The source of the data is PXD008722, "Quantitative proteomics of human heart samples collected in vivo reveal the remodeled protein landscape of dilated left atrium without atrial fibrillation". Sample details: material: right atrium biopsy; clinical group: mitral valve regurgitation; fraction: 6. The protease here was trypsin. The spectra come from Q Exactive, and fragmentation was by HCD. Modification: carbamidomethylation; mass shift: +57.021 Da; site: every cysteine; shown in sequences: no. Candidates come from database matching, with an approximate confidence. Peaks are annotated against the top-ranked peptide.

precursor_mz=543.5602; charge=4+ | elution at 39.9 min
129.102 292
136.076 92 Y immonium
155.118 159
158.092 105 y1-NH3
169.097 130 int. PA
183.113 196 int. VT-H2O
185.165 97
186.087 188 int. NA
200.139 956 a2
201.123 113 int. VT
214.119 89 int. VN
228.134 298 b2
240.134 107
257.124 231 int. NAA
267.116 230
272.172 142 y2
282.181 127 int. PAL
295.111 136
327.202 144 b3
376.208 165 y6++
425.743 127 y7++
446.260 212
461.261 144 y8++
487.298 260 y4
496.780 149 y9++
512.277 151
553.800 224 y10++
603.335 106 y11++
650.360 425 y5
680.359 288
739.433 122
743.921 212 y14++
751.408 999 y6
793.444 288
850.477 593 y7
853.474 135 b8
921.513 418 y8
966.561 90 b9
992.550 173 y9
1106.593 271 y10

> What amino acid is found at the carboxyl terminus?
R, that is, arginine.

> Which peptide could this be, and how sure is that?
NLVEKTPALVNAAVTYSKPR
Certainty: high

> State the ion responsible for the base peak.
Ion y6 is the peak at m/z 751.408: the last 6 residues (TYSKPR), charge 1+.

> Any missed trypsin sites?
1, located after K5.

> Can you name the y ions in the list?
y2, y4, y5, y6, y7, y8, y9, y10, y11 and y14.

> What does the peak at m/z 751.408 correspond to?
m/z 751.408 is assigned as y6, that is, the last 6 residues (TYSKPR), charge 1+.